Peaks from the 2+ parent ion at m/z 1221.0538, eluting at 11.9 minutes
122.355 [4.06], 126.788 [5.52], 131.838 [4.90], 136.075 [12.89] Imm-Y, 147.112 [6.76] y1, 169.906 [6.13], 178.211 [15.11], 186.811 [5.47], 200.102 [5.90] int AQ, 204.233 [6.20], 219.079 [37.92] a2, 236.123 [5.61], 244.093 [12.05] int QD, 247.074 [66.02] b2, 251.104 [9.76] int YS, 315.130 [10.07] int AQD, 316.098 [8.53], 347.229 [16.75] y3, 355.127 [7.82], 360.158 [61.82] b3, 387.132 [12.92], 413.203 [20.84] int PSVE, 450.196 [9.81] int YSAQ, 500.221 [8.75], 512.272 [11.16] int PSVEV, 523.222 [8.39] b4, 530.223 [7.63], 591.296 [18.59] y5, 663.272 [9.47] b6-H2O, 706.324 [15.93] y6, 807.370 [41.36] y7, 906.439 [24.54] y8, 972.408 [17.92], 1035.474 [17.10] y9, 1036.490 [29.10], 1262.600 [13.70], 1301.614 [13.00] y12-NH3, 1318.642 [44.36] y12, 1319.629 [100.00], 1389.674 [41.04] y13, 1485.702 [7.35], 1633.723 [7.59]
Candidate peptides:
1) DMLYSAQDQAPSVEVTDEDTVK	secure
Formula: C102H161N25O42S; Precursor error: -0.9 ppm; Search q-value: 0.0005

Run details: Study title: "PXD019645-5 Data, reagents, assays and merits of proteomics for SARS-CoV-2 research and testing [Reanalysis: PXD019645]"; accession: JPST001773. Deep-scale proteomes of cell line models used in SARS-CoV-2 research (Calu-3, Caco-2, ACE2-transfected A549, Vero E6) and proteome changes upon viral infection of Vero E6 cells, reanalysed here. The peptides come from proteins digested with trypsin. Measured on Orbitrap Fusion Lumos.